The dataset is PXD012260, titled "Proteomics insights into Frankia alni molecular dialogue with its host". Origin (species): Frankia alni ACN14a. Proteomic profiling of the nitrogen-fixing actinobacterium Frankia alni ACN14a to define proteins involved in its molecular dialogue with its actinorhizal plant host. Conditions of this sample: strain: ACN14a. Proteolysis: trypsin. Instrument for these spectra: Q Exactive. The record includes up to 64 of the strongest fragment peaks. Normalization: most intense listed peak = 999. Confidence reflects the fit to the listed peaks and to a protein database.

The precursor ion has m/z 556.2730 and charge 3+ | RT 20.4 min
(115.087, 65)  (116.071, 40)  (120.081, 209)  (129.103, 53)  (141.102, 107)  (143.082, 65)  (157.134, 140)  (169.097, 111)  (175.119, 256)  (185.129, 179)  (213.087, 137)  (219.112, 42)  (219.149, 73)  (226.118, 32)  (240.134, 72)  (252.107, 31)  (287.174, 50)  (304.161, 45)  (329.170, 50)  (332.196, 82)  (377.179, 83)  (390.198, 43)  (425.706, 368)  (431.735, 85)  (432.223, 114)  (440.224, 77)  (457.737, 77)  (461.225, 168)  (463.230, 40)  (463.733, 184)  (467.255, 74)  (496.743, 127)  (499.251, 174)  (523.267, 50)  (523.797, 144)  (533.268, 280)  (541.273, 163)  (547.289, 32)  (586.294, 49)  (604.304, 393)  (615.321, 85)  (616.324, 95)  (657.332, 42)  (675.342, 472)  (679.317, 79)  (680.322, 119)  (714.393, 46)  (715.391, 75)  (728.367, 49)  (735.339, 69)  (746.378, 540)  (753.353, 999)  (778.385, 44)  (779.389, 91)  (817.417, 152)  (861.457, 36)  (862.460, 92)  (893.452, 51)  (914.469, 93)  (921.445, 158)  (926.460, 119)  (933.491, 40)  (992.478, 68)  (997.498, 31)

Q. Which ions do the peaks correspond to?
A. int. AA-CO (115.087) | int. PA-CO (141.102) | int. AA (143.082) | int. PA (169.097) | y1 (175.119) | int. PD (213.087) | int. PAA (240.134) | y2 (304.161) | y6-H2O 2+ (329.170) | b7 2+ (377.179) | b8 2+ (425.706) | y3 (432.223) | b4 (440.224) | y9 2+ (457.737) | b9 2+ (461.225) | b10 2+ (496.743) | b5-H2O (523.267) | y4 (533.268) | b5 (541.273) | y5-H2O (586.294) | y5 (604.304) | y6-H2O (657.332) | y6 (675.342) | y7-H2O (728.367) | b7-H2O (735.339) | y7 (746.378) | b7 (753.353) | y8 (817.417) | a9 (893.452) | y9 (914.469) | b9 (921.445) | b10 (992.478)

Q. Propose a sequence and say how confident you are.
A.
- RPGETPDPAAAATQER (prob. 90%)

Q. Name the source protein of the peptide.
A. FMN dependent NADH:quinone oxidoreductase (azoR, Q0RN11), residues 64 to 79.

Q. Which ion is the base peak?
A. The peak at m/z 753.353 is the ion b7, which here means the first 7 residues (RPGETPD), charge 1+.

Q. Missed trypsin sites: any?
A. It has none.

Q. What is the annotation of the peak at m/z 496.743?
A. m/z 496.743 is b10 2+: the first 10 residues (RPGETPDPAA), charge 2+.